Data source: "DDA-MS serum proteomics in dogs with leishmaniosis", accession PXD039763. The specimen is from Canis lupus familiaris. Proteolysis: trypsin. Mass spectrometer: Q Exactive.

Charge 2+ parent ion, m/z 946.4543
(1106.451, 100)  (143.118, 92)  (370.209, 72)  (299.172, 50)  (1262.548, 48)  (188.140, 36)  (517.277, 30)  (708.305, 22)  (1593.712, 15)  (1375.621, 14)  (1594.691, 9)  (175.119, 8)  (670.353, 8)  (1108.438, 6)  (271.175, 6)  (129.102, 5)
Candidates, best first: {"[+57.0215]-LQAFLGVPGEDQGC[+57.0215]TSR": 0.35, "another sequence or form": 0.65}
Observed mass: 1890.894 Da
Matched peaks:
143.118	a1
175.119	y1
271.175	a2
299.172	b2
370.209	b3
517.277	b4
670.353	b6-NH3
708.305	y6
1106.451	y10
1262.548	y12
1375.621	y13
1593.712	y15